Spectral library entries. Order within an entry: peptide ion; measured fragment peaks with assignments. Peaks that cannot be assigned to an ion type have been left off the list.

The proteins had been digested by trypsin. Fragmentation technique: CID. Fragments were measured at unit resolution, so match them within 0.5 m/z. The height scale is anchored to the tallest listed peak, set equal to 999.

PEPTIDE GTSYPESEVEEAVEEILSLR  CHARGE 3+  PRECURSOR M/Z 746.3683
288.24	63	y2
375.24	405	y3
488.36	212	y4
601.51	126	y5
640.33	68	b12(2+)
689.77	67	b13(2+)
730.55	108	y6
819.05	384	b15(2+)
851.27	110	b8
857.43	735	y15-H2O(2+)
859.56	173	y7
875.64	672	b16(2+)
915.17	407	y16(2+)
923.21	81	b17-H2O(2+)
932.23	999	b17(2+)
950.24	91	b9
966.64	77	b18-H2O(2+)
975.67	282	b18(2+)
996.81	55	y17(2+)
1023.18	106	b19-H2O(2+)
1032.31	60	b19(2+)
1279.57	76	b12
1378.73	96	b13
Confidence: confident, 99%

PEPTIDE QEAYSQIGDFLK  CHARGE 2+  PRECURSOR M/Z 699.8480
407.33	21	y3
475.18	33	b4-NH3
536.06	23	y9(2+)
579.34	120	y5 or b5
691.08	999	precursor-H2O(2+)
907.52	130	y8
908.55	56	y8+i
974.45	17	b9-H2O
1070.61	31	y9
1071.65	20	y9+i
1141.64	39	y10
1142.63	25	y10+i
Confidence: confident, 99%

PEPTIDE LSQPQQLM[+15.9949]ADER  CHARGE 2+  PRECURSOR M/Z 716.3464
304.26	122	y2
311.16	64	b3-H2O
419.14	37	y3
490.25	114	y4
552.46	901	y9(2+)
607.57	359	y10-H2O(2+)
616.47	287	y10(2+)
637.36	208	y5
638.41	50	y5+i
659.95	57	y11(2+)
664.48	69	b6-H2O
682.43	89	b6
683.56	38	b6+i
707.57	145	precursor-H2O(2+)
750.42	142	y6
751.50	39	y6+i
795.61	55	b7
878.50	109	y7
879.58	49	y7+i
942.65	39	b8
1103.61	999	y9
1104.59	440	y9+i
1128.60	72	b10
Confidence: confident, 99%

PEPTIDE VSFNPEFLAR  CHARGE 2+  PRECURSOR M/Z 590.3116
246.13	41	y2
316.18	58	b3-H2O
359.32	68	y3
366.77	59	y6(2+)
420.31	25	a4
431.25	28	b4-NH3
448.23	230	b4
497.34	266	y8(2+)
506.36	46	y4
540.91	68	y9(2+)
581.53	132	precursor-H2O(2+)
635.40	28	y5
657.33	33	b6-NH3
732.47	999	y6
733.44	184	y6+i
846.52	266	y7
847.52	52	y7+i
917.52	25	b8-NH3
993.57	169	y8
994.64	41	y8+i
1080.64	35	y9
Confidence: confident, 99%

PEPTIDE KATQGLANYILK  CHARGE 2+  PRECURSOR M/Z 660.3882
260.23	110	y2
474.32	201	b9(2+)
587.45	106	b11(2+) or y11-H2O(2+)
632.43	104	y5-H2O
651.57	999	precursor-H2O(2+)
721.43	217	y6
784.50	145	b8
834.49	99	y7
891.54	471	y8
892.56	172	y8+i
947.52	242	b9
948.52	98	b9+i
1002.60	93	y9-NH3
1019.63	101	y9
1060.59	413	b10
1061.59	150	b10+i
1120.66	298	y10
1121.64	131	y10+i
1173.67	310	b11
1191.67	348	y11
1192.78	153	y11+i
Confidence: confident, 99%